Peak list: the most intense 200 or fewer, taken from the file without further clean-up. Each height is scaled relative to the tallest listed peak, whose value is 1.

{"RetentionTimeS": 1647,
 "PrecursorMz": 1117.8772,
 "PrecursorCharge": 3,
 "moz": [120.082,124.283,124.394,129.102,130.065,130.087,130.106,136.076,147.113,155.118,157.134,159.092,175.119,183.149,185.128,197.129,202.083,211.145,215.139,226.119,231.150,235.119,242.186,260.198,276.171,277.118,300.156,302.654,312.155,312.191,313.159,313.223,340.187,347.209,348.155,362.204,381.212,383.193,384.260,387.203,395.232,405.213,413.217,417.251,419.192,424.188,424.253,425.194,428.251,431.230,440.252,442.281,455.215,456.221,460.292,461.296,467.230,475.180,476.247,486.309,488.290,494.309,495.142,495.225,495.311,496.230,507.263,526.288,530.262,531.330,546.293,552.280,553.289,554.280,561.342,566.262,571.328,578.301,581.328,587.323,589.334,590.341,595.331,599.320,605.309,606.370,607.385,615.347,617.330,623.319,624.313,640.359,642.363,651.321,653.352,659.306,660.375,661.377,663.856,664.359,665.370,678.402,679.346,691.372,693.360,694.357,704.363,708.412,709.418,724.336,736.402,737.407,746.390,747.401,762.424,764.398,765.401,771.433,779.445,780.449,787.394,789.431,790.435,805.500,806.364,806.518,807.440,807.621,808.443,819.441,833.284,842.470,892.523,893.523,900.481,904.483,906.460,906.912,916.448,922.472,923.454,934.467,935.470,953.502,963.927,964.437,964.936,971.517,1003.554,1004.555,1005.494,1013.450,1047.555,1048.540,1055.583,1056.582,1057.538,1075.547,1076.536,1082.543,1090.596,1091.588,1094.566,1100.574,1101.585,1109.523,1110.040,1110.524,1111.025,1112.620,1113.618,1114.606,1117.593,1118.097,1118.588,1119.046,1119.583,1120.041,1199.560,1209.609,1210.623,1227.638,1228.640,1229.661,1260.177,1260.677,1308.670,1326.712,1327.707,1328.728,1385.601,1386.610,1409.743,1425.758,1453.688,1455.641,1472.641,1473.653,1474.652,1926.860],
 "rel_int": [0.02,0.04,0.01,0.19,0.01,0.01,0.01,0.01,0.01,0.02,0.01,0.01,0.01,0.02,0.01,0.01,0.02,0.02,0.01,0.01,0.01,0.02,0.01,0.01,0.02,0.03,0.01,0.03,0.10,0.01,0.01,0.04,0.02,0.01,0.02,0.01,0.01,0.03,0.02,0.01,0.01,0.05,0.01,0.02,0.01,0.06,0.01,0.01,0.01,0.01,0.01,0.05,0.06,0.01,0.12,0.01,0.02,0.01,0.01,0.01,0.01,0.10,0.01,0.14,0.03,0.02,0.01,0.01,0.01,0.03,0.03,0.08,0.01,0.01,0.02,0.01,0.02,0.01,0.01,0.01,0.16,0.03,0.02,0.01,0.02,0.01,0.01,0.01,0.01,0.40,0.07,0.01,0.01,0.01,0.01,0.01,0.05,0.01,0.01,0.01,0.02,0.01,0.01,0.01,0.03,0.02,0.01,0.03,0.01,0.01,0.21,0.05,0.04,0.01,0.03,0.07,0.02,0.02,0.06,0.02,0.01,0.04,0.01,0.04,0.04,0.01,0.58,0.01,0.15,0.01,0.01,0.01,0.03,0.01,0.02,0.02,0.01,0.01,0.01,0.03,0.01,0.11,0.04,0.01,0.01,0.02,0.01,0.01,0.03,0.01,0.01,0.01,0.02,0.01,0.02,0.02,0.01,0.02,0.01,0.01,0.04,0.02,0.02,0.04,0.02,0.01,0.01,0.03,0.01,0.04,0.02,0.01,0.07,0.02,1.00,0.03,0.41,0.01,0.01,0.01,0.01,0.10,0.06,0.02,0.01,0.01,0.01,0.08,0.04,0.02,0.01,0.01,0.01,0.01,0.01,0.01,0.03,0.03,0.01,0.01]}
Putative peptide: SNSGEGGEDPIRWSPLEDVVDGYSPTLPHLK, 0.90
Modified residues: none | Elemental formula: C147H223N39O51 | Calculated monoisotopic mass: 3350.6055 Da | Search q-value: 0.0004 | Protein match: glutamate synthase (ferredoxin) (LOC100827937, I1GRK9) | Location: 984-1014 | Species: Brachypodium distachyon | Observed mass: 3350.610 Da | Order not shown by the fragments: S1-N2, S3-E5, G6-D9, P10-W13, P15-D18, P25-T26, P28-H29
Fragment annotation:
129.102  y1-H2O
130.087  y1-NH3
130.106  y1-H2O 13C
136.076  imm Y
147.113  y1
159.092  imm W
202.083  b2
242.186  y2-H2O
260.198  y2
475.180  b5
494.309  y4
495.311  y4 13C
605.309  y11-H2O^2+
607.385  y5
663.856  y12^2+
664.359  y12^2+ 13C
805.500  y7
833.284  b9
892.523  y8
893.523  y8 13C
963.927  b18^2+
964.437  b18^2+ 13C
964.936  b18^2+ 13C2
1013.450  b19^2+
1055.583  y9
1056.582  y9 13C
1112.620  y10
1113.618  y10 13C
1209.609  y11-H2O
1210.623  y11-H2O 13C
1227.638  y11
1228.640  y11 13C
1260.177  y22^2+
1260.677  y22^2+ 13C
1308.670  y23-H2O^2+
1326.712  y12
1327.707  y12 13C
1385.601  b13
1386.610  b13 13C
1425.758  y13
1455.641  b14-NH3
1472.641  b14
1473.653  b14 13C
1474.652  b14 13C2
1926.860  b18

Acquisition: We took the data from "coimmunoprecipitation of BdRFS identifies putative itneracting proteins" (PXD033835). Organism of origin: Brachypodium distachyon. Conditions of this sample: material: leaf; health: healthy; extract: co-immunoprecipitation eluate, in-gel trypsin digest. The sample was digested using trypsin. Fragmentation: HCD; instrument: Q Exactive HF.